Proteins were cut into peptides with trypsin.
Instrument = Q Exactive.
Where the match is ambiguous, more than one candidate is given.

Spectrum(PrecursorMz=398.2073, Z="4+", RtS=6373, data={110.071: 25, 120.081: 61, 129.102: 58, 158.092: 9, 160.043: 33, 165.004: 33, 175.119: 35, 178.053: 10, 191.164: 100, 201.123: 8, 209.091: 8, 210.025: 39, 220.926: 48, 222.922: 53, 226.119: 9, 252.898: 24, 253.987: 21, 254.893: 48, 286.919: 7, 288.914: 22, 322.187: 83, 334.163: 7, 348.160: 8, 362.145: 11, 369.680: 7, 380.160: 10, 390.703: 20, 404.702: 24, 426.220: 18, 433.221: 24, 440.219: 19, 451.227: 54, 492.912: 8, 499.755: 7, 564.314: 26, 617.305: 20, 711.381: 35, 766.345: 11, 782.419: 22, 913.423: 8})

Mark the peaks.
[(175.12, "y1"), (322.19, "y2"), (451.23, "y3"), (226.12, "y3^2"), (564.31, "y4"), (711.38, "y5"), (782.42, "y6"), (617.31, "y10^2"), (492.91, "y12^3"), (404.70, "b7^2"), (440.22, "b8^2"), (158.09, "y1-NH3"), (433.22, "y3-H2O"), (201.12, "a2"), (110.07, "H immonium"), (120.08, "F immonium")]

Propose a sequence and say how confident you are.
* IDKEGQHAFIEFR (prob. 0.99)

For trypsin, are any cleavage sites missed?
1: after K3.

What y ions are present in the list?
y1, y2, y3, y4, y5, y6, y10 and y12.

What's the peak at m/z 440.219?
What appears at m/z 440.219 is b8^2, namely the first 8 residues (IDKEGQHA), charge 2+.

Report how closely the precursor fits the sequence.
With a calculated m/z of 398.2072, the error comes to +0.2 ppm.